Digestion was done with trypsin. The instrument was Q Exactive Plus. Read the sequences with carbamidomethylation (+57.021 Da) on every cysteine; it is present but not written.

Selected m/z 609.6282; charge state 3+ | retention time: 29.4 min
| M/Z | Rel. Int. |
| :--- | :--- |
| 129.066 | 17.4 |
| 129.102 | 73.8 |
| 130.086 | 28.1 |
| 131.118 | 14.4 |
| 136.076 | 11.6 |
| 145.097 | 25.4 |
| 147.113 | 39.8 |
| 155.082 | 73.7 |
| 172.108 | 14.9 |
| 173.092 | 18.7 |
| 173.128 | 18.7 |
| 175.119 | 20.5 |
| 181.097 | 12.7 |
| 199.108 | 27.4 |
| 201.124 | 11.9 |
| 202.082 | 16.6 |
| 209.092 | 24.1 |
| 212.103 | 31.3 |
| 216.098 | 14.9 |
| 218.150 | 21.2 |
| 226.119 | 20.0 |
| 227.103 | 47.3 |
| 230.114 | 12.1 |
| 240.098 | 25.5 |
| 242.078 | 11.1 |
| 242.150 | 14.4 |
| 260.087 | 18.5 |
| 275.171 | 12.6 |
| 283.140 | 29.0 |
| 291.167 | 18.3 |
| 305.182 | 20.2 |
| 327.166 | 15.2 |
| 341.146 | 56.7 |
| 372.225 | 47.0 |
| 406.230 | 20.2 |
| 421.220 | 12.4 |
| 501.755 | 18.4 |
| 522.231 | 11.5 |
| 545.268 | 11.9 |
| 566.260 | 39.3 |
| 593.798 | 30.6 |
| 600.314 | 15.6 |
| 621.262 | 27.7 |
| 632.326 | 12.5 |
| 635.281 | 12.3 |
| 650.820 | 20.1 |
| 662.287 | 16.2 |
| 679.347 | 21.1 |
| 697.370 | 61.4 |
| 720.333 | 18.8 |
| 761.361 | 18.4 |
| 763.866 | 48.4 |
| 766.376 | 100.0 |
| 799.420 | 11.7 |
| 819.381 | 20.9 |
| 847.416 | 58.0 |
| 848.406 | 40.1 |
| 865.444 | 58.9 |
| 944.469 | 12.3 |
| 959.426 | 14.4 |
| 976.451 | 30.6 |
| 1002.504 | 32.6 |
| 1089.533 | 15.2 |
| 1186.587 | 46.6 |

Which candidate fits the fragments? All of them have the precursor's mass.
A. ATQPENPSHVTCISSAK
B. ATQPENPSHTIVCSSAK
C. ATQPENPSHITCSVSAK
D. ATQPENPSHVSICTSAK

D

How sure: confident, 99%
Fragment matches: y1-H2O = 129.10 | y1-NH3 = 130.09 | a2 = 145.10 | y1 = 147.11 | b2-H2O = 155.08 | b2 = 173.09 | int(PE-CO) = 199.11 | y2-NH3 = 201.12 | int(PE-H2O) = 209.09 | int(NP) = 212.10 | y2 = 218.15 | int(QP) = 226.12 | int(PE) = 227.10 | int(TQ) = 230.11 | b3-H2O = 283.14 | y3 = 305.18 | int(TQP) = 327.17 | int(PEN) = 341.15 | y4 = 406.23 | int(PSHV) = 421.22 | y9++ = 501.76 | y10++ = 545.27 | y5 = 566.26 | y11++ = 593.80 | y12++ = 650.82 | int(PENPSH) = 662.29 | y6 = 679.35 | b7-H2O = 720.33 | y14++ = 763.87 | y7 = 766.38 | y15-NH3++ = 819.38 | y8 = 865.44 | y9 = 1002.50 | y10 = 1089.53 | y11 = 1186.59